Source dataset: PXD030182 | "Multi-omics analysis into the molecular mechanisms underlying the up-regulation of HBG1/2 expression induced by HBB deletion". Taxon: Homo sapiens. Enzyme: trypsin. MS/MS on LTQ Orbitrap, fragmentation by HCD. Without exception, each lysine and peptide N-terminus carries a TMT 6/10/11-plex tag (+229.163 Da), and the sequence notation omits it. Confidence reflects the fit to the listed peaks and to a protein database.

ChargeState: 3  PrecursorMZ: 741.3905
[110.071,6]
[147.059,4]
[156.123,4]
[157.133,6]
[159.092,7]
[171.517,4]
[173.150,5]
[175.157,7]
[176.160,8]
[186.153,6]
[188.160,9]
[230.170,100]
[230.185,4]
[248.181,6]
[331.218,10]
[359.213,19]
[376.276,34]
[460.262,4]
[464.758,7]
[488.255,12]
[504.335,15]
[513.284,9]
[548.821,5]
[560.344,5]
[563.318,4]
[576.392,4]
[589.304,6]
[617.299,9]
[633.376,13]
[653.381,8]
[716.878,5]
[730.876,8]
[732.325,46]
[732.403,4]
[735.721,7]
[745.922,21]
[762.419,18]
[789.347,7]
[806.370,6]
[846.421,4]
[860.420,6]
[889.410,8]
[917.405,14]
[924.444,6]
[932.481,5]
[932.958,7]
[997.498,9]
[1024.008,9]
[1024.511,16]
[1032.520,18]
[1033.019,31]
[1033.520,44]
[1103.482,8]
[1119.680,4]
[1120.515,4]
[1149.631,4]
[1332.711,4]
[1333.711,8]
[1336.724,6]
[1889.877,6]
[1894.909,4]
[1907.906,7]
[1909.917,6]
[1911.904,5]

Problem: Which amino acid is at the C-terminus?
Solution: Lysine, written K.

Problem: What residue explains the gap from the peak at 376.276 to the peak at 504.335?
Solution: gap=128.059; residue=glutamine (Q); residue mass=128.059

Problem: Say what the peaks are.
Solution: [(376.276, "y1"), (504.335, "y2"), (633.376, "y3"), (762.419, "y4"), (1119.680, "y5"), (560.344, "y5++"), (653.381, "y6++"), (745.922, "y8++"), (932.481, "y11++"), (359.213, "b1"), (488.255, "b2"), (617.299, "b3"), (732.325, "b4"), (789.347, "b5"), (917.405, "b6"), (1103.482, "b7"), (730.876, "b8++"), (331.218, "a1"), (460.262, "a2"), (589.304, "a3"), (889.410, "a6"), (735.721, "parent-NH3+++"), (159.092, "immonium W"), (230.170, "intact tag")]

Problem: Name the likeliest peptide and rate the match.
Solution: EEEDGQWKEEQK
How sure: very high

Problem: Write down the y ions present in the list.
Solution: y1, y2, y3, y4, y5, y6, y8 and y11.

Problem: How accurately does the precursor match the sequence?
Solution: The m/z should be 741.3897 in theory, so the error is +1.1 ppm.

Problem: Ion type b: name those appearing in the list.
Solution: b1, b2, b3, b4, b5, b6, b7 and b8.

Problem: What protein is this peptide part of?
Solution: Protein SEC13 homolog (SEC13, P55735), residues 196 to 207.